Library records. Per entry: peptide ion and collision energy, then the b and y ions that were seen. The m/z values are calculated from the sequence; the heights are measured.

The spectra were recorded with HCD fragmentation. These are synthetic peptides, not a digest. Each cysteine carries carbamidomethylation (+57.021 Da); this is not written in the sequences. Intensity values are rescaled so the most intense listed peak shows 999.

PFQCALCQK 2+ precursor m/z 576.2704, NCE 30
147.113 181 y1
245.128 727 b2
275.171 152 y2
373.187 416 b3
435.202 659 y3
454.210 81 y7 2+
527.744 116 y8 2+
533.218 120 b4
548.286 335 y4
604.255 210 b5
619.323 427 y5
717.339 178 b6
779.354 999 y6
877.370 23 b7
907.412 974 y7
1005.428 17 b8
1054.481 834 y8

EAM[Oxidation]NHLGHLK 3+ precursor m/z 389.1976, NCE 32
147.113 999 y1
199.132 150 y3 2+
227.642 74 y4 2+
260.197 760 y2
284.184 105 y5 2+
352.714 479 y6 2+
397.256 222 y3
409.735 391 y7 2+
454.277 856 y4
483.253 268 y8 2+
518.771 130 y9 2+
567.361 634 y5
704.420 190 y6
818.463 57 y7

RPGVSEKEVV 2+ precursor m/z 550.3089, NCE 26
118.086 43 y1
217.155 123 y2
254.161 46 b2
377.714 30 b7 2+
410.251 47 b4
442.235 384 b8 2+
491.769 999 b9 2+
626.326 111 b6
754.421 189 b7
883.463 203 b8

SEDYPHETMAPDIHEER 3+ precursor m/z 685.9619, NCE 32
175.119 270 y1
217.082 407 b2
285.635 597 y4 2+
304.162 328 y2
332.109 556 b3
342.177 508 y5 2+
433.204 312 y3
448.217 735 y7 2+
483.736 111 y8 2+
570.263 645 y4
664.301 82 y11 2+
683.347 442 y5
729.284 77 b6
732.830 220 y12 2+
781.357 469 y13 2+
798.374 306 y6
858.326 114 b7
895.427 999 y7
920.402 92 y15 2+
941.383 96 b16 2+
959.374 172 b8
966.464 269 y8
1090.415 165 b9
1097.504 148 y9
1161.452 235 b10
1198.552 216 y10
1327.595 229 y11
1373.531 159 b12

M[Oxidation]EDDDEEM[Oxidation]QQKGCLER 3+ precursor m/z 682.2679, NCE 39
175.119 432 y1
277.085 80 b2
304.162 85 y2
392.112 69 b3
417.246 103 y3
577.276 163 y4
634.298 999 y5
762.393 480 y6
890.451 284 y7
1018.510 196 y8

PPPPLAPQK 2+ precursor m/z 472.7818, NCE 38
147.113 700 y1
195.113 319 b2
275.171 111 y2
327.203 276 y6 2+
372.224 734 y3
375.729 999 y7 2+
424.255 431 y8 2+
443.261 260 y4
502.302 90 b5
556.345 111 y5
573.340 404 b6
653.398 617 y6
750.451 939 y7
847.504 180 y8

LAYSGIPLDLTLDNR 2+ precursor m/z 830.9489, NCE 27
175.119 35 y1
185.128 51 b2
289.162 60 y2
348.192 27 b3
492.245 128 b5
528.788 92 y9 2+
605.329 94 b6
618.321 39 y5
731.405 54 y6
846.432 24 y7
1056.568 999 y9
1226.674 58 y11
1313.706 60 y12

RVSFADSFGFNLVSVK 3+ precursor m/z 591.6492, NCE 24
147.113 66 y1
246.181 26 y2
256.177 7 b2
281.161 23 b5 2+
333.213 268 y3
338.674 24 b6 2+
343.209 9 b3
382.190 82 b7 2+
403.742 49 y7 2+
432.282 123 y4
455.725 28 b8 2+
484.235 84 b9 2+
490.277 101 b4
505.787 126 y9 2+
545.366 122 y5
549.303 27 y10 2+
557.769 7 b10 2+
561.314 142 b5
614.791 58 b11 2+
659.409 369 y6
671.333 138 b12 2+
676.341 305 b6
720.867 7 b13 2+
763.373 622 b7
764.383 219 b14 2+
806.477 252 y7
863.499 999 y8
910.442 138 b8
967.463 200 b9
1010.567 123 y9
1097.599 25 y10
1114.532 19 b10
1212.626 17 y11
1228.575 28 b11
1341.659 16 b12

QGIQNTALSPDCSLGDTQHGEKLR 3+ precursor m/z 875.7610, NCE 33
175.119 163 y1
186.087 265 b2
288.203 108 y2
299.171 389 b3
416.298 130 y3
602.362 259 y5
627.333 78 y11 2+
670.849 90 y12 2+
739.421 255 y6
750.865 308 y13 2+
856.905 999 y15 2+
900.421 713 y16 2+
956.963 323 y17 2+
968.527 254 y8
992.481 364 y18 2+
1043.005 123 y19 2+
1083.554 102 y9
1100.027 147 y20 2+
1140.576 455 y10
1164.056 127 y21 2+
1253.660 146 y11
1340.692 151 y12
1712.802 107 y15
1799.834 112 y16